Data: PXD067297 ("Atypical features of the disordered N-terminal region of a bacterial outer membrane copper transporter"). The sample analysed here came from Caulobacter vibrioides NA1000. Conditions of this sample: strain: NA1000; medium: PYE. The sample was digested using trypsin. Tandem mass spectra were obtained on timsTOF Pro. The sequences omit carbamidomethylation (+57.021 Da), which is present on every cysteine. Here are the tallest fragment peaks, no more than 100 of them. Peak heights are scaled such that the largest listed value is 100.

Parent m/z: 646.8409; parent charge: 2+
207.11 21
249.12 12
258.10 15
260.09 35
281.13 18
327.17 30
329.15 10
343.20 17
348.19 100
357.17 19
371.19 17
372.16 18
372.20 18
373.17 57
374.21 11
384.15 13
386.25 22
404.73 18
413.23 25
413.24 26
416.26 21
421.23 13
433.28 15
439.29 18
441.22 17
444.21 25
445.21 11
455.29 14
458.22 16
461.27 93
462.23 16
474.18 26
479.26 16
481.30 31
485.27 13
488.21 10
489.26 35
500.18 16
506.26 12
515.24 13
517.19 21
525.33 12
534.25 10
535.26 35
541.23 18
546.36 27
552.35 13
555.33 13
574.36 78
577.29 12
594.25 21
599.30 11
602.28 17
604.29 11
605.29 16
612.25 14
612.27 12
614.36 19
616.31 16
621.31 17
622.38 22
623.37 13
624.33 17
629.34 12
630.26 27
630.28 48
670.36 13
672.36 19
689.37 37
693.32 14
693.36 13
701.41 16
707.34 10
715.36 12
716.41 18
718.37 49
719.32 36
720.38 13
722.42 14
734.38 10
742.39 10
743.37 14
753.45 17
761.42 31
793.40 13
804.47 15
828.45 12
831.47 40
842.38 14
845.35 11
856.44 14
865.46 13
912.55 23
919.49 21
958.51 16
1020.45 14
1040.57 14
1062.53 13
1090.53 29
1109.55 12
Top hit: AYLLLDAASGDLA - 99%
Elemental formula: C58H93N13O20
Calculated monoisotopic mass: 1291.6660 Da
Precursor error: +1.0 ppm
Backbone bonds with an ion: 6 of 12
Observed mass: 1291.667 Da
Order not fixed by the main ion series: A1-L3, S9-D11, L12-A13
Labelled peaks: 207.11 [a2] | 260.09 [int(SGD)] | 348.19 [b3] | 357.17 [y4-H2O] | 371.19 [int(LDAA)] | 373.17 [int(SGDL)] | 444.21 [y5-H2O] | 455.29 [int(LLLD)] | 461.27 [b4] | 462.23 [y5] | 515.24 [y6-H2O] | 546.36 [a5] | 574.36 [b5] | 604.29 [y7] | 689.37 [b6] | 719.32 [y8] | 831.47 [b8] | 1040.57 [y11-H2O] | 1090.53 [b11]